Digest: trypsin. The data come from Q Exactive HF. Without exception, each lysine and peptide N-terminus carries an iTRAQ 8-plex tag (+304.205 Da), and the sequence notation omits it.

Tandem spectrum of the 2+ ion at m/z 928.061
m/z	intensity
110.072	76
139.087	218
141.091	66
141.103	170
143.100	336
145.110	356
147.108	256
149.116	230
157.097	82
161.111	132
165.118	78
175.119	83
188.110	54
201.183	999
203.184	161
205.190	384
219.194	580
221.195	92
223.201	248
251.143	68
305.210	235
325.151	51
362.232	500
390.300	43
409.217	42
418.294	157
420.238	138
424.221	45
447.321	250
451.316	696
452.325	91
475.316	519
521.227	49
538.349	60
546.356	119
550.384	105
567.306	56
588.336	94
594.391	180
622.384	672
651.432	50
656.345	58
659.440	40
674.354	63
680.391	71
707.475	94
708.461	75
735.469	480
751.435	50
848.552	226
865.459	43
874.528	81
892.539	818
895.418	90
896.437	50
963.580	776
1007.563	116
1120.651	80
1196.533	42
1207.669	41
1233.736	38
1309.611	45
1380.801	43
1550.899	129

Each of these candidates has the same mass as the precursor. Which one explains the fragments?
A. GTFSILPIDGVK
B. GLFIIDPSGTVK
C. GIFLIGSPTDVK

Option B. The matched b and y ions number 3 for A, 15 for B and 11 for C.

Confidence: confident, 99%
Interpreted peaks: {"451.316": "y1", "550.384": "y2", "651.432": "y3", "708.461": "y4", "892.539": "y6", "1007.563": "y7", "1120.651": "y8", "1233.736": "y9", "1380.801": "y10", "362.232": "b1", "475.316": "b2", "622.384": "b3", "735.469": "b4", "848.552": "b5", "963.580": "b6", "874.528": "y6-18", "447.321": "a2", "594.391": "a3", "707.475": "a4", "305.210": "cleaved tag"}